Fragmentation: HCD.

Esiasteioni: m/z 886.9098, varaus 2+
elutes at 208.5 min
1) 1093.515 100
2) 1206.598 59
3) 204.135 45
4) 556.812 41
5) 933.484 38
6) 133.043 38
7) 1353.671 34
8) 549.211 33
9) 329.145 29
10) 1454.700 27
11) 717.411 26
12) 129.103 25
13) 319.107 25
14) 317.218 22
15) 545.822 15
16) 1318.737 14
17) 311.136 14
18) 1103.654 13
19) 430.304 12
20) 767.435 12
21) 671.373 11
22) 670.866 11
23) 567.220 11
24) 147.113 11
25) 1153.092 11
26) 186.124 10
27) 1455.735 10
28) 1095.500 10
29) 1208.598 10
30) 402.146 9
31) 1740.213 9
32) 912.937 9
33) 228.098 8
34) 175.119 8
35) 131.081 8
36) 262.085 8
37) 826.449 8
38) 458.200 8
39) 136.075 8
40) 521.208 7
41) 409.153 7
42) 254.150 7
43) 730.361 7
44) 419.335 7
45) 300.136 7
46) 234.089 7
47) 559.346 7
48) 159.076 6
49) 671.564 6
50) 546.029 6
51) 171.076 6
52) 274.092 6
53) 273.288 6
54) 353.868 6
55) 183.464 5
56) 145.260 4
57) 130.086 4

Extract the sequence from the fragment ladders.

At charge 2+, a precursor m/z of 886.9098 gives a neutral mass of 1771.805 Da.

Take water plus a proton (19.018) as the start and read the y series from the C-terminus:
y1 147.113: +128.095 = K
y2 204.135: +57.022 = G
y3 317.218: +113.083 = L/I
y4 430.304: +113.086 = L/I
y5 559.346: +129.042 = E
y7 717.411: +158.065 = a gap consistent with A + S, or G + T
y9 933.484: +216.073 = a gap consistent with D + T, or E + S
y10 1093.515: +160.031 = C(+57.02)
y11 1206.598: +113.083 = L/I
y12 1353.671: +147.073 = F
y13 1454.700: +101.029 = T
Interval from the last y ion to the full peptide (MH+): 318.11 = a gap, not read here

From the N-terminus, the b series, with one proton (1.007) as its origin:
b2 159.076: +158.069 = a gap consistent with A + S, or G + T
b3 319.107: +160.031 = C(+57.02)
b5 567.220: +248.113 = a gap consistent with F + T

The steps fix <gap 158.069>C(+57.02)TFLC(+57.02)<gap 216.073><gap 158.065>ELLGK, where a mass stands for residues that they leave open. Each L may be isoleucine.

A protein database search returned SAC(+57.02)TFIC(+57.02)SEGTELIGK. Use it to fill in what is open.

158.069 = SA (calculated 158.069)
216.073 = SE (calculated 216.075)
158.065 = GT (calculated 158.069)
Calculated mass 1771.812 Da; observed 1771.805 Da.

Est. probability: 0.90
Fragment matches:
  129.103 y1-H2O
  130.086 y1-NH3
  131.081 a2
  133.043 imm. C(cam)
  147.113 y1
  159.076 b2
  186.124 y2-H2O
  204.135 y2
  234.089 int. C(+57.02)T-CO
  262.085 int. C(+57.02)T
  317.218 y3
  319.107 b3
  402.146 b4-H2O
  409.153 int. C(+57.02)TF
  430.304 y4
  549.211 b5-H2O
  559.346 y5
  567.220 b5
  717.411 y7
  933.484 y9
  1093.515 y10
  1206.598 y11
  1353.671 y12
  1454.700 y13